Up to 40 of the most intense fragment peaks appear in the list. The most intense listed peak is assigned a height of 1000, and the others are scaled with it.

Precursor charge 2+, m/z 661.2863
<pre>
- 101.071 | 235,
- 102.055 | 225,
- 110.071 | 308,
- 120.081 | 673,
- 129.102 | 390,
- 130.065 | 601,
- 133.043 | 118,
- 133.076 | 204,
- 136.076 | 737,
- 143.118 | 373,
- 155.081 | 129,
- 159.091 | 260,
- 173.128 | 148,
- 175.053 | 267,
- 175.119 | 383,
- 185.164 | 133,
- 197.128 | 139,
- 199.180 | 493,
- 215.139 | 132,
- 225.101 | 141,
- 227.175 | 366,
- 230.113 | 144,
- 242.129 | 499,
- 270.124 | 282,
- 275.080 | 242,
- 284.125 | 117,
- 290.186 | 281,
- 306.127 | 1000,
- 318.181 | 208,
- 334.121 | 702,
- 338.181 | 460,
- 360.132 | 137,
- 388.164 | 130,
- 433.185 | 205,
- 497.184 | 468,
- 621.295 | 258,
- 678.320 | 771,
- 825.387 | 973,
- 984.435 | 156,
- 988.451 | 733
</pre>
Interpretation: M[Oxidation]WYFGPGEYR 0.98
Mods: oxidation on M1
Elemental formula: C63H80N14O16S
Theoretical neutral mass: 1320.5597 Da
Precursor mass error: -1.3 ppm
Explained intensity: 59%
Cleavages seen: 6 of 9
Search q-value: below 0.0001
Measured neutral mass: 1320.558 Da
Order taken from the database: M1-W2, P6-E8
Marked peaks: a(2)+ 306.127 | y(7)+ 825.387 | y(6)+ 678.320 | immonium Y 136.076 | y(8)+ 988.451 | b(2)+ 334.121 | immonium F 120.081 | b(3)+ 497.184 | y(2)+ 338.181 | y(1)+ 175.119 | b(2)-CH4SO+ 270.124 | immonium W 159.091 | y(5)+ 621.295 | immonium E 102.055 | b(3)-CH4SO+ 433.185 | int. GP 155.081 | int. PGE 284.125

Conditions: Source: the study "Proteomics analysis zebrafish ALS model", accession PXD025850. The sample was obtained from Danio rerio. Experimental condition: material: whole larvae; time: 6 days post fertilization. Proteins were proteolysed with trypsin. Tandem mass spectra were obtained on Q Exactive.